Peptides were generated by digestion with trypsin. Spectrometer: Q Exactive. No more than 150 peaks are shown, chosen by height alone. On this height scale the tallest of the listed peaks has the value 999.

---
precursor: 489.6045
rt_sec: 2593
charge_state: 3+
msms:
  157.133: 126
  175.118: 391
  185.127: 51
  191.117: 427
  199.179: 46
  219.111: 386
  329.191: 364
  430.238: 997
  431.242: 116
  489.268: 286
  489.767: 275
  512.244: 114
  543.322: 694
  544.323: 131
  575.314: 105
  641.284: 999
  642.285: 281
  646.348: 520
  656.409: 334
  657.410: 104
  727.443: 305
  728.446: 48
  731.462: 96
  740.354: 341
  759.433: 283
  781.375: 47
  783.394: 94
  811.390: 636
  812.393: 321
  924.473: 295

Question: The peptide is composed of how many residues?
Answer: Its length is 13 residues.

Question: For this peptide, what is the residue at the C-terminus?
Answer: Arginine, written R.

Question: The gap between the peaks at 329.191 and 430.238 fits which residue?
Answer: A gap of 101.047 fits threonine (T), residue mass 101.048.

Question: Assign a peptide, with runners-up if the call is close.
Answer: {"REPEEVALLTGPR": "near certain, 99%"}

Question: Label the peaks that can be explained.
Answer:
157.13  AL-CO internal
175.12  y1+
185.13  AL internal
329.19  y3+
430.24  y4+
431.24  y4+ 13C
512.24  b4+
543.32  y5+
544.32  y5+ 13C
641.28  b5+
642.29  b5+ 13C
656.41  y6+
657.41  y6+ 13C
727.44  y7+
728.45  y7+ 13C
740.35  b6+
783.39  a7+
811.39  b7+
812.39  b7+ 13C
924.47  b8+

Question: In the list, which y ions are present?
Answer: y1, y3, y4, y5, y6 and y7.

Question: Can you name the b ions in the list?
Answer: b4, b5, b6, b7 and b8.

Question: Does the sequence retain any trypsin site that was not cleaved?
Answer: Yes; the enzyme missed 1, after R1.